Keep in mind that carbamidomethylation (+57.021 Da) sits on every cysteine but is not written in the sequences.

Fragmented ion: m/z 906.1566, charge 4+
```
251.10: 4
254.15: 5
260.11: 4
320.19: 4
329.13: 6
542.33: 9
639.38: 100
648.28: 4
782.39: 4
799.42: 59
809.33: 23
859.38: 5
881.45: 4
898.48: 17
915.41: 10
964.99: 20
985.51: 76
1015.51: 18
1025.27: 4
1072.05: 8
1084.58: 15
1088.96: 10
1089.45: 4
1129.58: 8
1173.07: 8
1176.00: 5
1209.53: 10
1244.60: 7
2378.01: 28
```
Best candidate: DYTDKADPIREHDCIWCMACVSVCPPQAVK [strong, 90%]
Mods: only the fixed ones
Chemical formula: C153H237N43O49S5
Calculated monoisotopic mass: 3620.5979 Da
Matched intensity: 76%
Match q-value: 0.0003
Species: Nitrososphaera viennensis
Annotation: 251.10 (a2), 260.11 (int CV), 320.19 (y6(2+)), 542.33 (y5), 639.38 (y6), 782.39 (y7-NH3), 799.42 (y7), 809.33 (b7), 881.45 (y8-NH3), 898.48 (y8), 915.41 (b15(2+)), 985.51 (y9), 1084.58 (y10), 1244.60 (y11), 2378.01 (b19)

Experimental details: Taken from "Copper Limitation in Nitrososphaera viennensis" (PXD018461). Sample origin: Nitrososphaera viennensis EN76. Cleavage enzyme: trypsin. Recorded on Q Exactive Plus. Where isotope peaks gave a fragment's charge, it was converted to its singly charged m/z.